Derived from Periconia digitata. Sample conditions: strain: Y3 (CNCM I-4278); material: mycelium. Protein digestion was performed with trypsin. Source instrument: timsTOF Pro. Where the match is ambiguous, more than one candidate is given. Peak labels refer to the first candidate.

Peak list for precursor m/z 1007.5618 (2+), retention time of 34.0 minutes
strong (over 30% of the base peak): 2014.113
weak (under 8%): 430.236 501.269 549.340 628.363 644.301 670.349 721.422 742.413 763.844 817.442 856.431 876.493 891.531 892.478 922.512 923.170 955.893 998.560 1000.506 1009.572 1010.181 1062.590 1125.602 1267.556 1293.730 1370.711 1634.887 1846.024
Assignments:
430.236  y(4)
501.269  y(5)
549.340  b(6)
721.422  b(8)
742.413  y(7)
817.442  y(17)²⁺
891.531  b(10)
922.512  y(19)²⁺
998.560  prec-H2O²⁺
1062.590  b(12)
1293.730  y(13)
Top candidate: VAPIPATAGLGNPIQLAPGEK, probability 90%
Mods: none
Molecular formula: C91H152N24O27
Calculated monoisotopic mass: 2013.1259 Da
Error: -8.4 ppm
Matched intensity: 15%
Backbone bonds with an ion: 9 of 20
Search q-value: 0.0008
From protein: AMP-activated protein kinase glycogen-binding domain-containing protein (PDIGIT_LOCUS15635, A0A9W4USU9)
Location: 323-343